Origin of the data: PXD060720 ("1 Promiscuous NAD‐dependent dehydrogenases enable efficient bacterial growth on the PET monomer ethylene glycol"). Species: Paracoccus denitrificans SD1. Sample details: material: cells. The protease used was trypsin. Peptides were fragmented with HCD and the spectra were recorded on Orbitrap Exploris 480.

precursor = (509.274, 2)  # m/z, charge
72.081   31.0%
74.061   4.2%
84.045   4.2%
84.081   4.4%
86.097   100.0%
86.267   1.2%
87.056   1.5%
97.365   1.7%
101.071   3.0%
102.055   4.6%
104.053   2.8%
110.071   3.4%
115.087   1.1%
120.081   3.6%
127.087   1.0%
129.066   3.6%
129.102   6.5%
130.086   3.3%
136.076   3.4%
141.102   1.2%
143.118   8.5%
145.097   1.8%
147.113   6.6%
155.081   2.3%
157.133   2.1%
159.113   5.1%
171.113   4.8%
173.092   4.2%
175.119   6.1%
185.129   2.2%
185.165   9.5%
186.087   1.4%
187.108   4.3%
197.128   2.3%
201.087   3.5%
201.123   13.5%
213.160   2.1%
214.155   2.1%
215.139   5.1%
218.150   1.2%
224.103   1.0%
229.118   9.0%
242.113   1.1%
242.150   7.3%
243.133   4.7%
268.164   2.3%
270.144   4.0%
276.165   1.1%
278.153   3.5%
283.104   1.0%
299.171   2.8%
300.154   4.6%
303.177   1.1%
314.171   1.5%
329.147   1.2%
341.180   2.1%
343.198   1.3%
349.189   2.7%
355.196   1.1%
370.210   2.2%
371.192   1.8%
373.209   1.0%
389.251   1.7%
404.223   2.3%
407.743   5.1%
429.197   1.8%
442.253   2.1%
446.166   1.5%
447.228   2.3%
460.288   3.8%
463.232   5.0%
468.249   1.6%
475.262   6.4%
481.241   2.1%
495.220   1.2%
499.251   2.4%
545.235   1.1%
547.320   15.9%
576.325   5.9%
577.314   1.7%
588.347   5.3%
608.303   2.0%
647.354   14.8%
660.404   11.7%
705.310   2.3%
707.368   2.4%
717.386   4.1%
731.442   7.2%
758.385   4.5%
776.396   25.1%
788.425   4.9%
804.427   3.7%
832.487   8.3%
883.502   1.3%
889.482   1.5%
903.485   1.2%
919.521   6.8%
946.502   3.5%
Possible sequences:
  AGIEALNAMK, 99%
Mods: none | Explained intensity: 44% | Bond coverage: 8 of 9 | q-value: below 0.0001 | Species: Paracoccus denitrificans
Assigned peaks: immonium E-H2O = 84.045, immonium K-NH3 = 84.081, immonium L/I = 86.097, immonium N = 87.056, a(2) = 101.071, immonium E = 102.055, immonium M = 104.053, b(2) = 129.066, y(1)-H2O = 129.102, y(1)-NH3 = 130.086, y(1) = 147.113, a(3) = 214.155, b(3) = 242.150, y(2) = 278.153, internal ALN = 299.171, internal GIE = 300.154, internal IEA = 314.171, a(4) = 343.198, y(3) = 349.189, internal ALNA = 370.210, b(4) = 371.192, y(4) = 463.232, y(6) = 647.354, y(7)-H2O = 758.385, y(7) = 776.396, y(8) = 889.482, y(9) = 946.502
Probably mixed in: VSTALSALTR (2+, m/z 509.80): y(1) = 175.119, b(2) = 187.108, y(2) = 276.165, y(3) = 389.251, y(4) = 460.288, y(5) = 547.320, y(6) = 660.404, y(7) = 731.442, y(8) = 832.487, y(9) = 919.521